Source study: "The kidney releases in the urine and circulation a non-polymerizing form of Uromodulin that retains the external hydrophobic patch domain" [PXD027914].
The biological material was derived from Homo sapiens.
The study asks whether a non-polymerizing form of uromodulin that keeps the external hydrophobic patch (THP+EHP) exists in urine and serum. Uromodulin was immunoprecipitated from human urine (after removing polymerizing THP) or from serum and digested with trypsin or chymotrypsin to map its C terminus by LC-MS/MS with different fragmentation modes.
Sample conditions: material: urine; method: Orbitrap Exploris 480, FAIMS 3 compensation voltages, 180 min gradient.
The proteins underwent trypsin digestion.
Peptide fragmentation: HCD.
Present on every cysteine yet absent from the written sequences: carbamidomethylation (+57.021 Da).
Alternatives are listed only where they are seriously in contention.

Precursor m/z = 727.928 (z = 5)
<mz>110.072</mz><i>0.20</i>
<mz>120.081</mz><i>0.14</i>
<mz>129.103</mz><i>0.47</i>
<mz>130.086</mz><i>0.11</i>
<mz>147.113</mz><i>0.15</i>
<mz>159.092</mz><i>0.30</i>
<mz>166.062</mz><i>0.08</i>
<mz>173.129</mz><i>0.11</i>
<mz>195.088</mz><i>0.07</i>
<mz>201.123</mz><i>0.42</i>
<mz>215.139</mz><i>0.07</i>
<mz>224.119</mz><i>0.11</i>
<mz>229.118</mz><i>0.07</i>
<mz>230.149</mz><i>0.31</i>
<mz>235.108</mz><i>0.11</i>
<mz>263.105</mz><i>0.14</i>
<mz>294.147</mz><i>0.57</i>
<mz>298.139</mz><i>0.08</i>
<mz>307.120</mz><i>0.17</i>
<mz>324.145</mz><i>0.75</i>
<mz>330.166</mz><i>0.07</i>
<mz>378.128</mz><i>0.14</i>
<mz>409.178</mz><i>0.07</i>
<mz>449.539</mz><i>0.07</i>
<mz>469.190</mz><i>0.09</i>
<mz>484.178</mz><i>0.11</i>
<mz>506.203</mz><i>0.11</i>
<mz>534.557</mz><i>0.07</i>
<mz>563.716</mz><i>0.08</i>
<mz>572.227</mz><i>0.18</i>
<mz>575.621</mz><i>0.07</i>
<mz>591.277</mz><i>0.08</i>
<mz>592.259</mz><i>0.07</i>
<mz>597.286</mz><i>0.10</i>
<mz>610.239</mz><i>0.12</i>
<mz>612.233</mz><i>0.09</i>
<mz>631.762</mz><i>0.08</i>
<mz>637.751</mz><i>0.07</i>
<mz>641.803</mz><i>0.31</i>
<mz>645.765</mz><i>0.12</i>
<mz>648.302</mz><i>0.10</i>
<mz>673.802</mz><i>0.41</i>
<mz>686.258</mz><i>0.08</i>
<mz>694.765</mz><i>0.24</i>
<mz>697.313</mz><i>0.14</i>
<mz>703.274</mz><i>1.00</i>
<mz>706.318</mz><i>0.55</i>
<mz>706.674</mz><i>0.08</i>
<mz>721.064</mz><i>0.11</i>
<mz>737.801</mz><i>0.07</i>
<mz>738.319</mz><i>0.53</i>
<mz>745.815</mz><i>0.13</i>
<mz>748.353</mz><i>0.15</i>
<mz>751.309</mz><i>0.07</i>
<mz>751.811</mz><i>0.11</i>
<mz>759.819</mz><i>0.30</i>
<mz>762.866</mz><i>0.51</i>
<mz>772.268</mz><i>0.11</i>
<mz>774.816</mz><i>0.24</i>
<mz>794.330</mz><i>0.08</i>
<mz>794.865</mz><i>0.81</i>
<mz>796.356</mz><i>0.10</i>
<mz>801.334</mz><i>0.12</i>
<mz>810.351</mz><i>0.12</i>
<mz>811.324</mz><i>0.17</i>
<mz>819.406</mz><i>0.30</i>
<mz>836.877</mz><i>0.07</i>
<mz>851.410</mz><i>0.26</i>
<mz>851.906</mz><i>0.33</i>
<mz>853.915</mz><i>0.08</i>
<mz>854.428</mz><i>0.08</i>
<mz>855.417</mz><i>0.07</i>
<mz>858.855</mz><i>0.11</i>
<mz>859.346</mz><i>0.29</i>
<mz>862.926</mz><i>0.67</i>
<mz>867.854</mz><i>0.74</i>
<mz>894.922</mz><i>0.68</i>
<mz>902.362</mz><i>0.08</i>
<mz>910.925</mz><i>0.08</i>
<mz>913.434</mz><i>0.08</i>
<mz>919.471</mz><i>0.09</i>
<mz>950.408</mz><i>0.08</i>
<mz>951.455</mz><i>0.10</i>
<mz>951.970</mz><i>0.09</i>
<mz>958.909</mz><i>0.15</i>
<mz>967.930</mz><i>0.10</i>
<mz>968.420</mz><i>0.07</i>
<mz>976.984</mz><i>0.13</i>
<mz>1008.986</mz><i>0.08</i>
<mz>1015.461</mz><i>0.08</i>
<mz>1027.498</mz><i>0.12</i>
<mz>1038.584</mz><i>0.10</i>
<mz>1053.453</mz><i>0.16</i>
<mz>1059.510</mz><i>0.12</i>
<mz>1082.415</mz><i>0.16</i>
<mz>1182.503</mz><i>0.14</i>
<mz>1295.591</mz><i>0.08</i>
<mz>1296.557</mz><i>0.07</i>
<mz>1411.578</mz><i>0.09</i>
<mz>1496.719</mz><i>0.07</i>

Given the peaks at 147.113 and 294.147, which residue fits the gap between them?
They sit 147.034 apart, and that matches methionine (M) with oxidation (residue mass 147.035).

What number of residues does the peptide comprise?
Length: 29 residues.

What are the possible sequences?
WHCQCKQDFN(+0.98)ITDISLLEHRLECGANDM(+15.99)K
P(correct): 0.98

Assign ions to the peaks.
[(147.113, "y(1)"), (294.147, "y(2)"), (409.178, "y(3)"), (1053.453, "y(9)"), (673.802, "y(11)(2+)"), (449.539, "y(11)(3+)"), (738.319, "y(12)(2+)"), (794.865, "y(13)(2+)"), (851.410, "y(14)(2+)"), (894.922, "y(15)(2+)"), (951.455, "y(16)(2+)"), (1008.986, "y(17)(2+)"), (1059.510, "y(18)(2+)"), (706.674, "y(18)(3+)"), (324.145, "b(2)"), (484.178, "b(3)"), (612.233, "b(4)"), (772.268, "b(5)"), (572.227, "b(8)(2+)"), (645.765, "b(9)(2+)"), (703.274, "b(10)(2+)"), (469.190, "b(10)(3+)"), (759.819, "b(11)(2+)"), (810.351, "b(12)(2+)"), (867.854, "b(13)(2+)"), (967.930, "b(15)(2+)"), (129.103, "y(1)-H2O"), (130.086, "y(1)-NH3"), (230.149, "y(2)-CH4SO"), (641.803, "y(11)-CH4SO(2+)"), (762.866, "y(13)-CH4SO(2+)"), (819.406, "y(14)-CH4SO(2+)"), (862.926, "y(15)-CH4SO(2+)"), (919.471, "y(16)-CH4SO(2+)"), (976.984, "y(17)-CH4SO(2+)"), (1027.498, "y(18)-CH4SO(2+)"), (1295.591, "y(22)-H2O(2+)"), (378.128, "b(5)-NH3(2+)"), (506.203, "b(7)-NH3(2+)"), (563.716, "b(8)-NH3(2+)"), (694.765, "b(10)-NH3(2+)"), (751.309, "b(11)-NH3(2+)"), (801.334, "b(12)-H2O(2+)"), (858.855, "b(13)-H2O(2+)"), (859.346, "b(13)-NH3(2+)"), (958.909, "b(15)-H2O(2+)"), (1015.461, "b(16)-H2O(2+)"), (173.129, "internal IS-CO"), (201.123, "internal IS"), (215.139, "internal IT"), (229.118, "internal N(+0.98)I"), (235.108, "internal DF-CO"), (263.105, "internal DF"), (330.166, "internal N(+0.98)IT"), (110.072, "immonium H"), (120.081, "immonium F"), (159.092, "immonium W"), (751.811, "b(11)-NH3(2+) isotope"), (851.906, "y(14)(2+) isotope")]

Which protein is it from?
Uromodulin (UMOD, P07911), residues 313 to 341.

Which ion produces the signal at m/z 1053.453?
The peak at m/z 1053.453 belongs to y(9), i.e. the last 9 residues (LECGANDMK), charge 1+.